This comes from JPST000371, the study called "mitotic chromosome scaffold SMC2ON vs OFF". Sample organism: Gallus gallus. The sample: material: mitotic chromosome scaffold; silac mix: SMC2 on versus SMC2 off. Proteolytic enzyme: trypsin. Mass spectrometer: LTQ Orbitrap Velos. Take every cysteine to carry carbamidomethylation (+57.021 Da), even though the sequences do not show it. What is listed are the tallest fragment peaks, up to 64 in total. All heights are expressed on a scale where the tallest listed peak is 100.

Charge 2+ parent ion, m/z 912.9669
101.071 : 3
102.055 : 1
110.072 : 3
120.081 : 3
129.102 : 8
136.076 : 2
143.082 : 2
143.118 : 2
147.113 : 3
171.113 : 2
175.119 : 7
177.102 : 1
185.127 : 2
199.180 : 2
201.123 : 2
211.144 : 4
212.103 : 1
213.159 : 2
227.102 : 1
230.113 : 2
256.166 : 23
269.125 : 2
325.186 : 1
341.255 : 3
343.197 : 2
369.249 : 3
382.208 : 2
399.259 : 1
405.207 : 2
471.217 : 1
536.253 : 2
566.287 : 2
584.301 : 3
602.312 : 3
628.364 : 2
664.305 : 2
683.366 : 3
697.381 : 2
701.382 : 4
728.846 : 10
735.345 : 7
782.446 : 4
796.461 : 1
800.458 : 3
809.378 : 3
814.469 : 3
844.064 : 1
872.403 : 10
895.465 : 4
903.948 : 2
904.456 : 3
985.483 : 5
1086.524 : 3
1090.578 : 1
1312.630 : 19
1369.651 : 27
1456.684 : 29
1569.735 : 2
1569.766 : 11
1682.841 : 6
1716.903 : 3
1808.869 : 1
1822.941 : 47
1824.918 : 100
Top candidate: AALISGPETLHAQMTER
ID confidence: 99%
Next best: none
Mods: none | Molecular formula: C77H129N23O26S | Theoretical neutral mass: 1823.9200 Da | Matched intensity: 68% | Bond coverage: 13 of 16 | Measured neutral mass: 1823.919 Da
Peaks accounted for: 101.071: imm. Q, 102.055: imm. E, 110.072: imm. H, 143.082: b2, 175.119: y1, 185.127: int AL, 201.123: int IS, 227.102: int PE, 256.166: b3, 341.255: a4, 369.249: b4, 405.207: y3, 536.253: y4, 664.305: y5, 728.846: y13^2+, 735.345: y6, 872.403: y7, 904.456: precursor-NH3^2+, 985.483: y8, 1086.524: y9, 1090.578: b11, 1312.630: y11, 1369.651: y12, 1456.684: y13, 1569.766: y14, 1682.841: y15, 1824.918: precursor